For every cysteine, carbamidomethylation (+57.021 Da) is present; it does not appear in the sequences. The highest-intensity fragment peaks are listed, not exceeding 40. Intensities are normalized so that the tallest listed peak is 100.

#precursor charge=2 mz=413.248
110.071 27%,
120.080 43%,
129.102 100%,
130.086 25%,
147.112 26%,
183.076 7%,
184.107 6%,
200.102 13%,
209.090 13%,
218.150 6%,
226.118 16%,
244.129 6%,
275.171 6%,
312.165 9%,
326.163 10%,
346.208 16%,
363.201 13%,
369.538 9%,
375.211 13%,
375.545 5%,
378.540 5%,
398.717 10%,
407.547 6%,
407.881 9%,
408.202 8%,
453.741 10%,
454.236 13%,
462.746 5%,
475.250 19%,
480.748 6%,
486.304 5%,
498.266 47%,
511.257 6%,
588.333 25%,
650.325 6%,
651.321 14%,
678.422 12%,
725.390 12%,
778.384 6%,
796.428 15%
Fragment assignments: 120.08 [F immonium] | 129.10 [y1-H2O] | 130.09 [y1-NH3] | 147.11 [y1] | 678.42 [y6]
Best match: FGLFTLK
Estimated probability: 90%
Also possible: none found
Modifications: none | Chemical formula: C42H64N8O9 | Monoisotopic mass: 824.4796 Da | Explained intensity: 34% | Protein: Na(+)-translocating NADH-quinone reductase subunit F (nqrF, A0A139L7E4) | Location: 199-205 | Order taken from the database: G2-L6
Likely also present: DKAQAHIEAGAK, charge 3, m/z 413.55; its peaks: 218.15 [y2] | 244.13 [b2] | 275.17 [y3] | 346.21 [y4] | 475.25 [y5] | 588.33 [y6] | 651.32 [b6] | 725.39 [y7] | 796.43 [y8]

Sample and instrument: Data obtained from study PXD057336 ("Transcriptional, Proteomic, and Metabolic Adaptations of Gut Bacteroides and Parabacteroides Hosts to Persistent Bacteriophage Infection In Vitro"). The protein sample was treated with trypsin for digestion. These are HCD spectra acquired on Orbitrap Exploris 480.